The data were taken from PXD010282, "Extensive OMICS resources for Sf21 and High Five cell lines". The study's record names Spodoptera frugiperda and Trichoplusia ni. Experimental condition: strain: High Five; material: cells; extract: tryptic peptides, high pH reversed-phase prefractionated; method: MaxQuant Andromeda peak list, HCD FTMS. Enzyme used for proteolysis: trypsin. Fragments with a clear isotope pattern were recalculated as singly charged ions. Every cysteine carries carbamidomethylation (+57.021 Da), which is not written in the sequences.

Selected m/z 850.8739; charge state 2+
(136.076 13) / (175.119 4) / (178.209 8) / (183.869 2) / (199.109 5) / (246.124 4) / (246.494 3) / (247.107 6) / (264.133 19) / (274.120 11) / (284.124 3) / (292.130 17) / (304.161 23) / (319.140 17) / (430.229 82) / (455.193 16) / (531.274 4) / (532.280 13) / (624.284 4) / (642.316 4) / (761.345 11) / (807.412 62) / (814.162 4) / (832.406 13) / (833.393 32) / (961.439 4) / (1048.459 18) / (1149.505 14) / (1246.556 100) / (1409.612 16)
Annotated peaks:
| m/z | ion |
|---|---|
| 175.119 | y1 +R |
| 304.161 | y2 +E |
| 761.345 | y7 |
| 1048.459 | y10 +SEA |
| 1149.505 | y11 +T |
| 1246.556 | y12 +P |
| 1409.612 | y13 +Y |
| 292.130 | b2 +QY |
| 455.193 | b3 +Y |
| 274.120 | b2-H2O |
| 264.133 | a2 |
| 199.109 | int(PT) |
| 284.124 | int(PAD) |
| 136.076 | Imm-Y |
Best match: QYYPTSEASSPADER
Confidence: 99%
PTMs: none
Formula: C72H105N19O29
Monoisotopic mass: 1699.7326 Da
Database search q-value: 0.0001
Measured neutral mass: 1699.733 Da
Residues the ladder does not order: Q1-Y2, S6-A8, S9-D13